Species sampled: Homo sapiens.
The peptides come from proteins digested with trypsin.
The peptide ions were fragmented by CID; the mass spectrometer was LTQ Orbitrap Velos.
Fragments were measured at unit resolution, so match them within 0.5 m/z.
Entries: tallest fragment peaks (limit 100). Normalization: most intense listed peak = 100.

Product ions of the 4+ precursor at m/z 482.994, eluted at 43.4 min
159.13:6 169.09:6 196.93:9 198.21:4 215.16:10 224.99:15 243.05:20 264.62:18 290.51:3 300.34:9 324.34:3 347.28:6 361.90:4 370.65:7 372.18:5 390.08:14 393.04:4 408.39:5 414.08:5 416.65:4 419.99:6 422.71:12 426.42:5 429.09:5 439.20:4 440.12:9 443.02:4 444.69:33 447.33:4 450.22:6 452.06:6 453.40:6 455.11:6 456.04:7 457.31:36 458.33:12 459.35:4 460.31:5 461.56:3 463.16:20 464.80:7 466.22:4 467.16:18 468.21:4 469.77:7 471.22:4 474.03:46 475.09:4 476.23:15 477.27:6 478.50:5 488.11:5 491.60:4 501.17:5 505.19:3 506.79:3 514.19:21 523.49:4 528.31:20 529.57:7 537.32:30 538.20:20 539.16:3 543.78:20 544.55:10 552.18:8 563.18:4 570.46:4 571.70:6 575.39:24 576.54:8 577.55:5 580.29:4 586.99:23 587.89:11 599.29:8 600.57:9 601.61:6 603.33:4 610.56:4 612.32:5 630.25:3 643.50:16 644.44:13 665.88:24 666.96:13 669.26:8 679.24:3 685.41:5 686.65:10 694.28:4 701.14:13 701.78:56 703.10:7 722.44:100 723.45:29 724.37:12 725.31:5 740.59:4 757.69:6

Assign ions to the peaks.
159.13  immonium W
300.34  b4++
444.69  y12+++
457.31  y4
458.33  y4 isotope
528.31  y5
537.32  b8++
543.78  y10++
586.99  b9++
599.29  b4
643.50  y6
665.88  y12++
701.78  b11++

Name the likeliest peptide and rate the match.
M(+15.99)KHWPFMVVNDAGRPK
Assignment confidence: 90%

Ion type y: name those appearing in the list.
y4, y5, y6, y10 and y12.

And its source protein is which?
Heat shock cognate 71 kDa protein (HSPA8, P11142), residues 87 to 102.

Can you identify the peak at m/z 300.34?
What appears at m/z 300.34 is b4++, namely the first 4 residues (MKHW), charge 2+.

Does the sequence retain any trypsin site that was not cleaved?
1, C-terminal to K2.